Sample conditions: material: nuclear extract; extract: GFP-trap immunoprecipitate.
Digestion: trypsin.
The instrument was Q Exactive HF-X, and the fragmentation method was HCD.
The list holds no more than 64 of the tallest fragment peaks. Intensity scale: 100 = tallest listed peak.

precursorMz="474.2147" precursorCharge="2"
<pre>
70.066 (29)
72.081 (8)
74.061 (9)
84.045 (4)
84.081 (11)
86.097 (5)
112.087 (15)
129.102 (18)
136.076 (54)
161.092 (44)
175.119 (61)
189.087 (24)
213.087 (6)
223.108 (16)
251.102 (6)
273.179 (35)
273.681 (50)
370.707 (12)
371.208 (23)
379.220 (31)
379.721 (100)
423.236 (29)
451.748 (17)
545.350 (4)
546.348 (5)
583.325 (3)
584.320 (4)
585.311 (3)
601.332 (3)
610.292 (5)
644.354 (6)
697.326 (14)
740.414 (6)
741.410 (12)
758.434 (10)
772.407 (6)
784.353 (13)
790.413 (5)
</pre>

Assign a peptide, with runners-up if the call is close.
{"YSSYQGSR": "very high, 98%"}

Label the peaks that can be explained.
84.045 -> imm(Q-NH3), 112.087 -> imm(R-NH3), 136.076 -> imm(Y), 175.119 -> y1, 223.108 -> a2, 251.102 -> b2, 610.292 -> y5, 697.326 -> y6, 784.353 -> y7